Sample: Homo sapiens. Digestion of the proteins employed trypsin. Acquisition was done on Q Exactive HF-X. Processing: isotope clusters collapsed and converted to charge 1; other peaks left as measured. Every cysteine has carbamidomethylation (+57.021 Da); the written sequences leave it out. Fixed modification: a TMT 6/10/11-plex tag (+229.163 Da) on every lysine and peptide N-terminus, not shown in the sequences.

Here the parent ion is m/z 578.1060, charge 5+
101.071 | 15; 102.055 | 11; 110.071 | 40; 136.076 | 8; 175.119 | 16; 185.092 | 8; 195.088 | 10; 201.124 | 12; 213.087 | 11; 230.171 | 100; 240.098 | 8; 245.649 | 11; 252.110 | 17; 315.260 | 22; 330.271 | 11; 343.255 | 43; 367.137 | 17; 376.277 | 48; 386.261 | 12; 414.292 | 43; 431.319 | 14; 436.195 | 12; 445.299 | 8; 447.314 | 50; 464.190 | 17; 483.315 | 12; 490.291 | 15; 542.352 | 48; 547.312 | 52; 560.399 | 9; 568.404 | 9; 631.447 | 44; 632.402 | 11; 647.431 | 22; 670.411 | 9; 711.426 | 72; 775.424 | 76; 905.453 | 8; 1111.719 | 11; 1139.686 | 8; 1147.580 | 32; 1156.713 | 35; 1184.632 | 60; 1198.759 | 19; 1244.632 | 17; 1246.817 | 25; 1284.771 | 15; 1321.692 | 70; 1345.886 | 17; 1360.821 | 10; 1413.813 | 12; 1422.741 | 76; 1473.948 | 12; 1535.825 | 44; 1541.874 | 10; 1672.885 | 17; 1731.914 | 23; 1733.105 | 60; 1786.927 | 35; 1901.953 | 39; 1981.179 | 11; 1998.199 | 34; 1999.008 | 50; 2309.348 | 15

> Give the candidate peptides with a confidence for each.
* IM(ox)GLDLPDGGHLTHGYMSDVKR (0.99)

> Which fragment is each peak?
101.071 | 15 unknown; 102.055 | 11 unknown; 110.071 | 40 immonium H; 136.076 | 8 immonium Y; 175.119 | 16 y1; 185.092 | 8 internal PD-28; 195.088 | 10 internal GH; 201.124 | 12 unknown; 213.087 | 11 internal PD; 230.171 | 100 cleaved tag; 240.098 | 8 unknown; 245.649 | 11 unknown; 252.110 | 17 internal GGH; 315.260 | 22 a1; 330.271 | 11 unknown; 343.255 | 43 b1; 367.137 | 17 internal DGGH; 376.277 | 48 unknown; 386.261 | 12 unknown; 414.292 | 43 unknown; 431.319 | 14 unknown; 436.195 | 12 unknown; 445.299 | 8 unknown; 447.314 | 50 unknown; 464.190 | 17 internal PDGGH; 483.315 | 12 b3-64; 490.291 | 15 b2; 542.352 | 48 unknown; 547.312 | 52 b3; 560.399 | 9 unknown; 568.404 | 9 unknown; 631.447 | 44 y3; 632.402 | 11 unknown; 647.431 | 22 unknown; 670.411 | 9 unknown; 711.426 | 72 b5-64; 775.424 | 76 b5; 905.453 | 8 unknown; 1111.719 | 11 unknown; 1139.686 | 8 unknown; 1147.580 | 32 unknown; 1156.713 | 35 unknown; 1184.632 | 60 y8; 1198.759 | 19 unknown; 1244.632 | 17 unknown; 1246.817 | 25 unknown; 1284.771 | 15 unknown; 1321.692 | 70 y9; 1345.886 | 17 unknown; 1360.821 | 10 unknown; 1413.813 | 12 unknown; 1422.741 | 76 y10; 1473.948 | 12 unknown; 1535.825 | 44 y11; 1541.874 | 10 unknown; 1672.885 | 17 y12; 1731.914 | 23 unknown; 1733.105 | 60 unknown; 1786.927 | 35 y14; 1901.953 | 39 y15; 1981.179 | 11 unknown; 1998.199 | 34 unknown; 1999.008 | 50 y16; 2309.348 | 15 unknown

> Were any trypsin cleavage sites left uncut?
Uncut after K21; total 1.